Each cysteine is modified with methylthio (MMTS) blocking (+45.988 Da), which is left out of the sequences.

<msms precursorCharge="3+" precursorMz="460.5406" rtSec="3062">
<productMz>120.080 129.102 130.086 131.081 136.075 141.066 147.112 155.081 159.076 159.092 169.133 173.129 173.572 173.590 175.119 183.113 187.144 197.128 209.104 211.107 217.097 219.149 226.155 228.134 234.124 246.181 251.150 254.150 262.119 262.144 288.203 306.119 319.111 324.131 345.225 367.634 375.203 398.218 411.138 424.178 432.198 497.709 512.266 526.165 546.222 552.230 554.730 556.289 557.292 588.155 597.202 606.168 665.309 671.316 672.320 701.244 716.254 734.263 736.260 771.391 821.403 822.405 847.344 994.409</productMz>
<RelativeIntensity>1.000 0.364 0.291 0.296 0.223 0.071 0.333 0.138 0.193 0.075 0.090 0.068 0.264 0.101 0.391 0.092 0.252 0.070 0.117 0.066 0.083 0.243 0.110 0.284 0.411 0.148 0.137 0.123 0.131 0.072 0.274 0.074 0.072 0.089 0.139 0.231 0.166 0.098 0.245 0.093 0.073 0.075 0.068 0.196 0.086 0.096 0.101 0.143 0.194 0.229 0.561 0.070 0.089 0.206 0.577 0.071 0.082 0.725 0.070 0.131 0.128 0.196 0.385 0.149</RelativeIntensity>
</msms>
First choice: GTINFLHADCDK
Est. probability: 99%
Not ruled out: n/a
Mods: only the fixed ones
Molecular formula: C58H90N16O19S2
Calculated mass: 1378.6010 Da
Source protein: Endoplasmic reticulum resident protein 44 (Erp44, Q9D1Q6)
Organism: Mus musculus
Residues the ladder does not order: G1-T2
Fragment matches: y1 147.11, y2 262.14, y3 411.14, y4 526.17, y5 597.20, y6 734.26, y6²⁺ 367.63, y7 847.34, y7²⁺ 424.18, y8 994.41, y8²⁺ 497.71, y9²⁺ 554.73, b2 159.08, y1-H2O 129.10, y1-NH3 130.09, y6-H2O 716.25, y9-NH3²⁺ 546.22, b2-H2O 141.07, b3-H2O 254.15, a2 131.08, int HA 209.10, int IN 228.13, int NF-CO 234.12, int LH 251.15, int NF 262.12, int HAD 324.13, int INF 375.20, int FLH 398.22, imm. F 120.08

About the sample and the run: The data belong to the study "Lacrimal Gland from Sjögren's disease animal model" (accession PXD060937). This sample is of Mus musculus origin. Experimental condition: material: lacrimal gland; strain: BALB/c; health: healthy control; time: 38 weeks of age; extract: urea lysate, S-Trap tryptic digest. Digestion protease: trypsin. Setup: Orbitrap Fusion ETD, HCD.